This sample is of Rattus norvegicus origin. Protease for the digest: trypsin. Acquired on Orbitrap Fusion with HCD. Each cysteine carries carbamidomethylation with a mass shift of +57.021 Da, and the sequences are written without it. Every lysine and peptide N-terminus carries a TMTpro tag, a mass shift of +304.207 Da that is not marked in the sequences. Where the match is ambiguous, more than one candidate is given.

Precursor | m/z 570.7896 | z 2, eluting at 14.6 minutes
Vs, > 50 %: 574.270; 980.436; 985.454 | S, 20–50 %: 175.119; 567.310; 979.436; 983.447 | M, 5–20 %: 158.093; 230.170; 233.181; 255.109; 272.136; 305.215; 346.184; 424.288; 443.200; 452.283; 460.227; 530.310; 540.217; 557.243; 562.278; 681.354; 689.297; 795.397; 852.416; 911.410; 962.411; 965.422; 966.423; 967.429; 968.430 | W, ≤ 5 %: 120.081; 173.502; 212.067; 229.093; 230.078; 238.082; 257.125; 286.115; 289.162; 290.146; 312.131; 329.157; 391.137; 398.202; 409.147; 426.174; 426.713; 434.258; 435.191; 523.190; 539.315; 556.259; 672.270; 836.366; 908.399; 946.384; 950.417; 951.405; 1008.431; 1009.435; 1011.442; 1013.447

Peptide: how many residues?
The peptide has 7 residues.

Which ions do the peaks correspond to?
{"immonium F": 120.081, "y1-NH3": 158.093, "y1": 175.119, "internal NN": 229.093, "internal DN": 230.078, "y2-NH3": 272.136, "internal NNG": 286.115, "y2": 289.162, "intact tag": 305.215, "y3-NH3": 329.157, "y3": 346.184, "a1": 424.288, "y4-NH3": 443.200, "b1": 452.283, "y4": 460.227, "a2": 539.315, "y5-NH3": 557.243, "p-NH3(2+)": 562.278, "b2": 567.310, "y5": 574.270, "y6-NH3": 672.270, "b3": 681.354, "y6": 689.297, "b4": 795.397, "b5": 852.416}

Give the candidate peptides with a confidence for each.
FDNNGNR (99%)

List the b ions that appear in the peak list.
b1, b2, b3, b4 and b5.